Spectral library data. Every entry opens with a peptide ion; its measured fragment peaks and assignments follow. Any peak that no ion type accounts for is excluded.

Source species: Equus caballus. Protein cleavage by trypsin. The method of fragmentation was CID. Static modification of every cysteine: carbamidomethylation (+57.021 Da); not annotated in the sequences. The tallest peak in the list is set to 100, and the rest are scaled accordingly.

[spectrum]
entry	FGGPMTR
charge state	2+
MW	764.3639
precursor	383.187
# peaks
#1 (120.081 100) (imm F)
#2 (205.097 16) (b2)
#3 (252.631 12) (y4++)
#4 (262.119 8) (b3)
#5 (276.167 2) (y2)
#6 (281.147 7) (y5++)
#7 (309.658 3) (y6++)
#8 (374.179 5) (prec-H2O++)
#9 (407.204 7) (y3)
#10 (504.258 9) (y4)
#11 (561.281 4) (y5)
#12 (618.298 30) (y6)
Confidence in the match: very strong, 98%

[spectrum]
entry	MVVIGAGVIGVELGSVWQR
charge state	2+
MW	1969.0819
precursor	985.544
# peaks
#1 (175.118 16) (y1)
#2 (203.119 16) (a2)
#3 (231.118 34) (b2)
#4 (303.179 31) (y2)
#5 (330.181 100) (b3)
#6 (415.271 19) (a4)
#7 (443.266 43) (b4)
#8 (472.295 17) (a5)
#9 (489.255 34) (y3)
#10 (500.280 13) (b5)
#11 (571.325 30) (b6)
#12 (600.353 26) (a7)
#13 (628.340 25) (b7)
#14 (675.350 20) (y5)
#15 (727.415 63) (b8)
#16 (732.375 50) (y6)
#17 (840.499 21) (b9)
#18 (845.457 28) (y7)
#19 (897.509 33) (b10)
#20 (974.491 16) (y8)
#21 (996.582 23) (b11)
#22 (1130.585 97) (y10)
#23 (1243.667 25) (y11)
#24 (1342.736 14) (y12)
#25 (1399.754 16) (y13)
#26 (1400.760 21) (y13 13C)
#27 (1527.824 22) (y15)
Confidence in the match: very strong, 99%